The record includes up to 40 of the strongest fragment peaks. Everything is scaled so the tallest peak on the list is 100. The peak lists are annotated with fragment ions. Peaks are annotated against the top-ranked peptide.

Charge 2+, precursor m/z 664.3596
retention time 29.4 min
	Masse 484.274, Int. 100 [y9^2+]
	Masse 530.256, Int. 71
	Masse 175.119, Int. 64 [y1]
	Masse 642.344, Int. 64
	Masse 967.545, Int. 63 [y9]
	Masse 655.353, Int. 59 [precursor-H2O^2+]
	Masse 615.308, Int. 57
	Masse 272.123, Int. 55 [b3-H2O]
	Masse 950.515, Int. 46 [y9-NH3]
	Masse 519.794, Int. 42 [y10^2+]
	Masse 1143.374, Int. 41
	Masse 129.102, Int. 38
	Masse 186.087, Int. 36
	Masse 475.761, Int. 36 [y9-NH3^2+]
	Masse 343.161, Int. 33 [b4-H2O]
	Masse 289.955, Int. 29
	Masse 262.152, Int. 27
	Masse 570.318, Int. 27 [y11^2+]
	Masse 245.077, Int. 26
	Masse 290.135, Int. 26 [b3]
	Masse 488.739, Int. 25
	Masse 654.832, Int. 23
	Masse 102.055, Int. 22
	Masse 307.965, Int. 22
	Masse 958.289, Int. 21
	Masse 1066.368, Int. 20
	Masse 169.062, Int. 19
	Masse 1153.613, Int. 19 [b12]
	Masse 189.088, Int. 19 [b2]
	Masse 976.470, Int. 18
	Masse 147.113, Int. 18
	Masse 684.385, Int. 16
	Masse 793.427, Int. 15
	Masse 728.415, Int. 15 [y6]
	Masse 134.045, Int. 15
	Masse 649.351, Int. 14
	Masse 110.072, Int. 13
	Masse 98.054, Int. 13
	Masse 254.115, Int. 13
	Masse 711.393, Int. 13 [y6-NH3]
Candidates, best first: {"TSTAPAASPNVRR": 0.90}
Chemical formula: C54H94N20O19 | Monoisotopic mass: 1326.7004 Da | Intensity explained: 48% | Protein: Pyruvate carboxylase, mitochondrial (PC, P11498) | Order not shown by the fragments: T1-S2, P5-A7, S8-R12

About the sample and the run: Organisms in this study: Homo sapiens and Mus musculus. enzyme=trypsin. Instrument = Q Exactive.